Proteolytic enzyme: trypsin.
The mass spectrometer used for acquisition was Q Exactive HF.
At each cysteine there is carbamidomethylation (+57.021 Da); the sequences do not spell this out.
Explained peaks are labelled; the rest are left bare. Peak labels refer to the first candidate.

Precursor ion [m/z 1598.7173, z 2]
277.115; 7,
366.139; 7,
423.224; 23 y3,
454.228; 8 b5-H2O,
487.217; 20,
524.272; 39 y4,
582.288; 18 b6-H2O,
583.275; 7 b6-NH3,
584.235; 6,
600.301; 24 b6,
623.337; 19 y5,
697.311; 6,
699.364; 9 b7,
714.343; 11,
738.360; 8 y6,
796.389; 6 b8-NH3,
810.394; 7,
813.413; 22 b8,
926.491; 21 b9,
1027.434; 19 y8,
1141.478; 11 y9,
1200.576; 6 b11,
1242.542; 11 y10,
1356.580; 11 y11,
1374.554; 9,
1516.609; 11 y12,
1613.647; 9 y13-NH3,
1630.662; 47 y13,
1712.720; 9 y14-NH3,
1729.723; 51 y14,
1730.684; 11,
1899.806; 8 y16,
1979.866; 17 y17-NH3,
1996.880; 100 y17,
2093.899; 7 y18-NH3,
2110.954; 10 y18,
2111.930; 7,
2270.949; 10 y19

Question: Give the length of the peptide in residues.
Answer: Residues: 28.

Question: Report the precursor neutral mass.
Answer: Neutral mass = 2 × (m/z − 1.00728) = 3195.420 Da.

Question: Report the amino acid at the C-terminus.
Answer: The residue is lysine (K).

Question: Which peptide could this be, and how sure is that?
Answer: VLSGDQVNLCNPGIVNCNTNCEDVTFEK
Conf.: 99%
Next best: none

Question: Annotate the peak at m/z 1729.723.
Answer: m/z 1729.723 is labelled y14, which refers to the last 14 residues (VNCNTNCEDVTFEK), charge 1+.

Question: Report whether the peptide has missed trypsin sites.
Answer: Missed cleavages: none.

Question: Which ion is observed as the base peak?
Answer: m/z 1996.880 is identified as y17, representing the last 17 residues (PGIVNCNTNCEDVTFEK), charge 1+.